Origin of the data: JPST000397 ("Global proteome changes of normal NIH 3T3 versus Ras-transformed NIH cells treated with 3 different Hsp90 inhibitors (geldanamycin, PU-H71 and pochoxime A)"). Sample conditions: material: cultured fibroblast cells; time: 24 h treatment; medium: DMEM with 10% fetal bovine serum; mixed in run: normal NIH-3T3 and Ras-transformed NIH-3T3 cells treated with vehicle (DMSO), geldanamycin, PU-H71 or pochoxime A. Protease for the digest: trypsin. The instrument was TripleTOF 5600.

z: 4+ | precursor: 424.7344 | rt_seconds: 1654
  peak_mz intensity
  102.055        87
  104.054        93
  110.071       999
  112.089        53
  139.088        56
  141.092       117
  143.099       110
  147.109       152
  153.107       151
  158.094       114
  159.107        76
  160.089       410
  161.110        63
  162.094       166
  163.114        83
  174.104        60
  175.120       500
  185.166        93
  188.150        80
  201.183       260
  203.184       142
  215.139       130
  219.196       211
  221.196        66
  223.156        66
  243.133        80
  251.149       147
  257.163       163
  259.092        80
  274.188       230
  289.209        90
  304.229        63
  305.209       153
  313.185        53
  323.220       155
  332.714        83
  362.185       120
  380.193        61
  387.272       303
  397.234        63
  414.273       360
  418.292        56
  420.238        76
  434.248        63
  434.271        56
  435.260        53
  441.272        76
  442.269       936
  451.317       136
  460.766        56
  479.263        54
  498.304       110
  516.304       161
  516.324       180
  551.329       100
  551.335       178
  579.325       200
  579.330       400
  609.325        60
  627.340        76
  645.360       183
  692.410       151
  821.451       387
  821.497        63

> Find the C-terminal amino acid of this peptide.
R = arginine.

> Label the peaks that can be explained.
| m/z | ion |
|---|---|
| 175.120 | y1 +R |
| 274.188 | y2 +V |
| 387.272 | y3 +L |
| 516.304 | y4 +E |
| 645.360 | y5 +E |
| 442.269 | b1 +(itraq8)-H |
| 579.330 | b2 +H |
| 692.410 | b3 +L |
| 821.451 | b4 +E |
| 460.766 | b5 2+ +V |
| 158.094 | y1-NH3 |
| 257.163 | y2-NH3 |
| 498.304 | y4-H2O |
| 627.340 | y5-H2O |
| 380.193 | y6-NH3 2+ |
| 414.273 | a1 |
| 551.335 | a2 |
| 420.238 | precursor-H2O 4+ |
| 215.139 | internal LE-CO |
| 223.156 | internal HL-CO |
| 243.133 | internal LE |
| 251.149 | internal HL |
| 259.092 | internal EE |
| 479.263 | internal HLEV |
| 102.055 | immonium E |
| 104.054 | immonium M |
| 110.071 | immonium H |
| 112.089 | immonium R-NH3 |

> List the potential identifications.
(itraq8)-HHLEVMEELVR, probability 0.99